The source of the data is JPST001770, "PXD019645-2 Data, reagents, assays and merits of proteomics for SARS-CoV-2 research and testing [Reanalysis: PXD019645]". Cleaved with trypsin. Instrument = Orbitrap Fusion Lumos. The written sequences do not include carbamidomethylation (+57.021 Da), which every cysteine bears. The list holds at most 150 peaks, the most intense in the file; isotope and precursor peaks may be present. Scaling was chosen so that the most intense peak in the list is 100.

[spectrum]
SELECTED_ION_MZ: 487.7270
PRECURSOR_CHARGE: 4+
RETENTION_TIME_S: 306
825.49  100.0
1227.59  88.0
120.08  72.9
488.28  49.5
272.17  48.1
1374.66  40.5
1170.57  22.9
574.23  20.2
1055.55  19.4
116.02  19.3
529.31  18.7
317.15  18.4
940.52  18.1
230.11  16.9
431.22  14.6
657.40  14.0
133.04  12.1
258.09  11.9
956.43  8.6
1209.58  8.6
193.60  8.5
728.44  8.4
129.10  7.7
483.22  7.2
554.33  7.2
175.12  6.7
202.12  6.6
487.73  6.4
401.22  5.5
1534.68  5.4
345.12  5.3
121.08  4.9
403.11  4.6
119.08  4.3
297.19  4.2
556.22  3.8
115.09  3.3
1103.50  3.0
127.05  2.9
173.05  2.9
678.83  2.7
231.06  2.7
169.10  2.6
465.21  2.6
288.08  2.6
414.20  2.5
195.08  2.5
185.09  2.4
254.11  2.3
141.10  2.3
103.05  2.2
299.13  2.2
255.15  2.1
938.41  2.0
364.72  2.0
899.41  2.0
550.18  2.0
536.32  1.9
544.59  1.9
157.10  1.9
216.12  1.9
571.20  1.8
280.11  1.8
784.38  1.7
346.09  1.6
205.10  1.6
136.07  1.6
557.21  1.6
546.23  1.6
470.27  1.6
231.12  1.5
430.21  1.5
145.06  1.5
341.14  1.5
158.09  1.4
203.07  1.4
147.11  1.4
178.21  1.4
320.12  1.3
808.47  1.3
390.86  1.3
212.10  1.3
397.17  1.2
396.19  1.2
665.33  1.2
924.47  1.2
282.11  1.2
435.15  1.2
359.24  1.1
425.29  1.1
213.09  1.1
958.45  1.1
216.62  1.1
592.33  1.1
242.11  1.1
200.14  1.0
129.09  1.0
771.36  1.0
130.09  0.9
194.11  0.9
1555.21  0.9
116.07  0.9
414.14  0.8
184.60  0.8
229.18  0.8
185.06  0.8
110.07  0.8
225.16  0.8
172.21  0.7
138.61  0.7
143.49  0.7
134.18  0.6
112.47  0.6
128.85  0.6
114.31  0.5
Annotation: imm. F (120.08); imm. F isotope (121.08); imm. C(cam) (133.04); internal PA-CO (141.10); internal GD-CO (145.06); internal SP-CO (157.10); y1-NH3 (158.09); internal PA (169.10); internal GD (173.05); y1 (175.12); internal SP (185.09); internal AK (200.14); a2 (202.12); internal DD-CO (203.07); internal FG (205.10); b2-H2O (212.10); b2-NH3 (213.09); b2 (230.11); internal DD (231.06); b2 isotope (231.12); y2-NH3 (255.15); internal PC (258.09); y2 (272.17); internal GDD (288.08); internal PAK (297.19); b3-H2O (299.13); b3 (317.15); internal FGD (320.12); internal SPC (345.12); internal DDD (346.09); y6^2+ (364.72); y10^3+ (390.86); b4-H2O (396.19); b4-NH3 (397.17); y3 (401.22); internal GDDD (403.11); b4 (414.20); internal PAKK (425.29); internal FGDD (435.15); p-H2O^4+ (483.22); p^4+ (487.73); y4 (529.31); y14^3+ (544.59); a5 (546.23); internal PAKKE (554.33); b5-H2O (556.22); b5-NH3 (557.21); b5 (574.23); y5 (657.40); y12-H2O^2+ (678.83); y6 (728.44); y7-NH3 (808.47); y7 (825.49); y8 (940.52); y9 (1055.55); y10 (1170.57); y11-H2O (1209.58); y11 (1227.59); y12 (1374.66); y13 (1534.68)
ID: TQSPCFGDDDPAKKEPR - almost certain, 99%
Modifications: only the fixed ones; Calculated monoisotopic mass: 1946.8792 Da; Matched intensity: 79%; Bonds covered: 15 of 16; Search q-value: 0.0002